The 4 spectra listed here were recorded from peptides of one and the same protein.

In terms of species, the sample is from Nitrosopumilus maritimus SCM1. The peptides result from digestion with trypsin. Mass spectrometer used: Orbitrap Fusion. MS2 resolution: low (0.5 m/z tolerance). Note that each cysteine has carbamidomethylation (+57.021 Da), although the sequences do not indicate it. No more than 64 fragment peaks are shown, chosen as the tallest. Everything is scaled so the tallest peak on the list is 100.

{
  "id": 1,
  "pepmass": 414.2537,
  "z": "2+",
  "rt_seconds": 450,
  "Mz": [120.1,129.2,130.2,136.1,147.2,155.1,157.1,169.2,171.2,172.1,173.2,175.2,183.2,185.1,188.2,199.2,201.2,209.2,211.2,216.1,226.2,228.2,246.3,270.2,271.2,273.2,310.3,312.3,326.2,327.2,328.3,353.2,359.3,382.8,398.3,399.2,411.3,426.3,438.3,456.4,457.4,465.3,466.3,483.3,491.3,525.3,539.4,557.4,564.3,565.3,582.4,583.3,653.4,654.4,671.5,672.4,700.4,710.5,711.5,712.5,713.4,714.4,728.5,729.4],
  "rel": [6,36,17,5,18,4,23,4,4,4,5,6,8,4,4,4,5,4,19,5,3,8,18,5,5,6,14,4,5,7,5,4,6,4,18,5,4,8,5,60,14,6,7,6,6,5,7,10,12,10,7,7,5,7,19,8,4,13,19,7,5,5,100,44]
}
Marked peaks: 147.2 -> y1 +K | 246.3 -> y2 +V | 359.3 -> y3 +L | 456.4 -> y4 +P | 557.4 -> y5 +T | 671.5 -> y6 +N | 728.5 -> y7 +G | 157.1 -> b2 +VG | 271.2 -> b3 +N | 582.4 -> b6 +TPL | 228.2 -> y2-H2O | 539.4 -> y5-H2O | 654.4 -> y6-NH3 | 710.5 -> y7-H2O | 711.5 -> y7-NH3 | 564.3 -> b6-H2O | 129.2 -> a2 | 457.4 -> y4 isotope | 672.4 -> y6 isotope | 712.5 -> y7-NH3 isotope | 729.4 -> y7 isotope
Putative IDs:
1. VGNTPLVK	secure

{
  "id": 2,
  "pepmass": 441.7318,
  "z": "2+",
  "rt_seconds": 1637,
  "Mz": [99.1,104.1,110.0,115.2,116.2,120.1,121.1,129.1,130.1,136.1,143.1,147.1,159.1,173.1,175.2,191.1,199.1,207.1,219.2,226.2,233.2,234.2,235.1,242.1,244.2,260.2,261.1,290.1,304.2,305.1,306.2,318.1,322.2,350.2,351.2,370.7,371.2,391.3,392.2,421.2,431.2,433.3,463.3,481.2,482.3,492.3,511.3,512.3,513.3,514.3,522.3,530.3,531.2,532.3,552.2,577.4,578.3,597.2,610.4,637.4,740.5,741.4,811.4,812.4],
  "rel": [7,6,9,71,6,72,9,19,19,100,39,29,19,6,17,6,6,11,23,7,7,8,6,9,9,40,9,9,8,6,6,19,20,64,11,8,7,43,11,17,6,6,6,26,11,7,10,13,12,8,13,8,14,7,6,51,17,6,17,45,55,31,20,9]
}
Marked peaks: 147.1 -> y1 +K | 260.2 -> y2 +I | 391.3 -> y3 +M | 577.4 -> y4 +W | 740.5 -> y5 +Y | 370.7 -> y5²⁺ | 811.4 -> y6 +A | 143.1 -> b2 +AA | 306.2 -> b3 +Y | 492.3 -> b4 +W | 129.1 -> y1-H2O | 242.1 -> y2-H2O | 115.2 -> a2 | 104.1 -> imm. M | 136.1 -> imm. Y | 159.1 -> imm. W | 392.2 -> y3 isotope | 578.3 -> y4 isotope | 741.4 -> y5 isotope | 812.4 -> y6 isotope
Putative IDs:
1. AAYWMIK	secure

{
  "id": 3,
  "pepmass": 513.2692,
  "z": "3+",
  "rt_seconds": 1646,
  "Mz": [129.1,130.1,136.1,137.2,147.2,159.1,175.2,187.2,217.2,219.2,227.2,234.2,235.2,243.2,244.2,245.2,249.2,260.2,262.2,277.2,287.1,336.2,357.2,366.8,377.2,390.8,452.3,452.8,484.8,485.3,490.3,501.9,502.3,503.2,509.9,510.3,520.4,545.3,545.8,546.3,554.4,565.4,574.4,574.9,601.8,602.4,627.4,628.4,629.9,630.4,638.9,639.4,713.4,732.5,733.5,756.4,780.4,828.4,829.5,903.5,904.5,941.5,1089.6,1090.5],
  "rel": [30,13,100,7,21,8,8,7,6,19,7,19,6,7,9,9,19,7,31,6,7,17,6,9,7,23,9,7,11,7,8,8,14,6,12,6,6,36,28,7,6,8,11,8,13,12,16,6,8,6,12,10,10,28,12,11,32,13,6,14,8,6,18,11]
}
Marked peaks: 147.2 -> y1 +K | 260.2 -> y2 +L | 520.4 -> y4 +LF | 732.5 -> y6 +PD | 366.8 -> y6²⁺ | 574.4 -> y10²⁺ | 638.9 -> y11²⁺ +E | 262.2 -> b2 +NF | 903.5 -> b8 | 452.3 -> b8²⁺ | 129.1 -> y1-H2O | 243.2 -> y2-NH3 | 565.4 -> y10-H2O²⁺ | 629.9 -> y11-H2O²⁺ | 244.2 -> b2-H2O | 245.2 -> b2-NH3 | 234.2 -> a2 | 502.3 -> b4-H2O or y4-H2O | 509.9 -> b9²⁺ or y9²⁺ | 733.5 -> y6 isotope | 904.5 -> b8 isotope
Putative IDs:
1. NFEESAKPDLFLK	secure

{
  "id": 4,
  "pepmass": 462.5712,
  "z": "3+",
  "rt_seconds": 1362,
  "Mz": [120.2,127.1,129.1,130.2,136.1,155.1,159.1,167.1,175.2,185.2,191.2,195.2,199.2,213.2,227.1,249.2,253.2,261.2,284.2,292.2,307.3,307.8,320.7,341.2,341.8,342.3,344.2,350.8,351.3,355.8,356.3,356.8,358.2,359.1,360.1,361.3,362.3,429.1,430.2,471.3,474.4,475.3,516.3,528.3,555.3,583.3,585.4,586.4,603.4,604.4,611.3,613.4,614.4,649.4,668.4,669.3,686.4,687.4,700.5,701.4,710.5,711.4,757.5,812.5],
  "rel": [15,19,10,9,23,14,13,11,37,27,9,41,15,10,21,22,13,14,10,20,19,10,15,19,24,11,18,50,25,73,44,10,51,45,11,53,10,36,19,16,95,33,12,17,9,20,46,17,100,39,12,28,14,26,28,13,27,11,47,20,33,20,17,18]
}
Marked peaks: 175.2 -> y1 +R | 361.3 -> y2 +W | 474.4 -> y3 +I | 603.4 -> y4 +E | 700.5 -> y5 +P | 350.8 -> y5²⁺ | 757.5 -> y6 +G | 195.2 -> b2 +GH | 358.2 -> b3 +Y | 471.3 -> b4 +I | 528.3 -> b5 +G | 686.4 -> b7 +TG | 668.4 -> b7-H2O | 167.1 -> a2 | 136.1 -> imm. Y | 159.1 -> imm. W | 362.3 -> y2 isotope | 475.3 -> y3 isotope | 604.4 -> y4 isotope | 669.3 -> b7-H2O isotope | 687.4 -> b7 isotope | 701.4 -> y5 isotope
Putative IDs:
1. GHYIGTGPEIWR	secure

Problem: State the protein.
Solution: Pyridoxal-5'-phosphate-dependent protein beta subunit (Nmar_0670, A9A477).

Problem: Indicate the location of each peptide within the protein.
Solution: VGNTPLVK (13-20), AAYWMIK (48-54), GHYIGTGPEIWR (162-173), NFEESAKPDLFLK (224-236).

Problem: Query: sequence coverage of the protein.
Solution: Sequence coverage is 12% (40 of 330 residues).